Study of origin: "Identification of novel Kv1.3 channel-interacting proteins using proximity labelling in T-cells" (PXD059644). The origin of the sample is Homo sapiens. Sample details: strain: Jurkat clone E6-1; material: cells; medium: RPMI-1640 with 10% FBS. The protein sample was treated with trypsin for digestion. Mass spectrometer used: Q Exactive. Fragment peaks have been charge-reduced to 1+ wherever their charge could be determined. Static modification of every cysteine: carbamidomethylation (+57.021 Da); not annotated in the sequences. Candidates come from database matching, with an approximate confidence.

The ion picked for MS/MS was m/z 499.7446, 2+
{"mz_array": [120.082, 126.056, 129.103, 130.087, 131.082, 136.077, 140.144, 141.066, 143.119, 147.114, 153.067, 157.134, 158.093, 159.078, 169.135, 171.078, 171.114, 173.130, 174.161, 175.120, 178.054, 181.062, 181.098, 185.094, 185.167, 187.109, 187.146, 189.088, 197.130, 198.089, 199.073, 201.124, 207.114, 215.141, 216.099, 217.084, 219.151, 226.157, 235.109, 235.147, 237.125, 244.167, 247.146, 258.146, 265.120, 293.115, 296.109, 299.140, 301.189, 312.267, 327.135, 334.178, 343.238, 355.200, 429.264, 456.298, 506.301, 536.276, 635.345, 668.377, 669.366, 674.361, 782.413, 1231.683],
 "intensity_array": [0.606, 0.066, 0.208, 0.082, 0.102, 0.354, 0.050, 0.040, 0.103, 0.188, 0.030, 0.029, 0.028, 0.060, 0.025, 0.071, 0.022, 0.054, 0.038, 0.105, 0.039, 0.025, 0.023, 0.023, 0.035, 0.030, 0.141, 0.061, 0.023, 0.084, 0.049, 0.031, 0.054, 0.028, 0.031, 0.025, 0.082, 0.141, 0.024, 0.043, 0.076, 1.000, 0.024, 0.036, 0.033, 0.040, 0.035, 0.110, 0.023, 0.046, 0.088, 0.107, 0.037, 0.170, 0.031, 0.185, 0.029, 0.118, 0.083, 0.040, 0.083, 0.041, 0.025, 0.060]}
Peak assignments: imm. F (120.082), y1-H2O (129.103), y1-NH3 (130.087), imm. Y (136.077), y1 (147.114), a2 (189.088), b2-H2O (199.073), internal SF-CO (207.114), b2 (217.084), internal FV-CO (219.151), y2-H2O (226.157), internal SF (235.109), y2 (244.167), internal FV (247.146), internal YE-CO (265.120), internal YE (293.115), internal SFV (334.178), y3-H2O (355.200), y4 (536.276), y5 (635.345), y6 (782.413)
Putative peptide: ESFVYEPK [confident, 99%]
PTMs: none
Error: -1.0 ppm
Explained intensity: 60%
Bonds covered: 5 of 7
From protein: Gamma-interferon-inducible protein 16 (IFI16, Q16666)